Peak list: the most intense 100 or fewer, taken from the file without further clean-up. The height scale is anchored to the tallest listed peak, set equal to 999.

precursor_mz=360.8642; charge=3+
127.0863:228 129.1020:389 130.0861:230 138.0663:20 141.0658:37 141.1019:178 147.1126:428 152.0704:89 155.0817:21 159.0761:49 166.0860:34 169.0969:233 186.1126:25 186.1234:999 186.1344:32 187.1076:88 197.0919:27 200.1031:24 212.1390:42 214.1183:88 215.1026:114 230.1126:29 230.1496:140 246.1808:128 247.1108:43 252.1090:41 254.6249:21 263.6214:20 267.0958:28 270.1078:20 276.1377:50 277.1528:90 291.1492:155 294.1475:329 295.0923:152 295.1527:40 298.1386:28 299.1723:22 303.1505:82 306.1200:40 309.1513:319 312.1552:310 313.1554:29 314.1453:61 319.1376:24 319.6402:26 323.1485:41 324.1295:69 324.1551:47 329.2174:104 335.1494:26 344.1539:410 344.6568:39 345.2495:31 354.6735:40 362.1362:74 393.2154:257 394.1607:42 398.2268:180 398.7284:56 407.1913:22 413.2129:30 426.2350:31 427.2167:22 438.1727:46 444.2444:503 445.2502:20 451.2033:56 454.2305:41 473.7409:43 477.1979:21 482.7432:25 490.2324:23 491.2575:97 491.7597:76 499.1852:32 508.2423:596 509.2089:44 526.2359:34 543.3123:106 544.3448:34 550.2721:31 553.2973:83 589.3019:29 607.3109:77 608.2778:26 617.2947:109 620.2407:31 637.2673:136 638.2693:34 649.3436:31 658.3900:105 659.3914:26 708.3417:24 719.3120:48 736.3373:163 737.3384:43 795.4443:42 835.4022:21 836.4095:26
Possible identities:
  VGEHNAQVVK (99%)
Chemical formula: C46H77N15O15
Monoisotopic mass: 1079.5724 Da
Precursor error: -1.5 ppm
Intensity explained: 26%
Backbone bonds with an ion: 8 of 9
Observed mass: 1079.571 Da
Order taken from the database: G2-E3
Interpreted peaks:
y1: 147.11
a2: 129.10
y1-NH3: 130.09
y7++: 398.23
b7: 736.34
y2: 246.18
y6: 658.39
y9++: 491.26
y9++ isotope: 491.76
internal-GEH: 324.13
internal-NAQ: 314.15
y7++ isotope: 398.73
internal-HNAQ: 451.20
b7-NH3: 719.31
internal-GEHN: 438.17
b7 isotope: 737.34
y7: 795.44
internal-HNA: 323.15
y8-NH3++: 454.23
internal-GEH-H2O: 306.12
y5: 544.34
y3: 345.25
internal-NAQV: 413.21
y6 isotope: 659.39
b6: 608.28
y9-NH3++: 482.74
a7: 708.34
internal-AQV: 299.17
b8: 835.40

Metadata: Sample: Marchantia polymorpha. Peptides were generated by digestion with trypsin. Acquisition details: instrument Orbitrap Exploris 480, fragmentation HCD.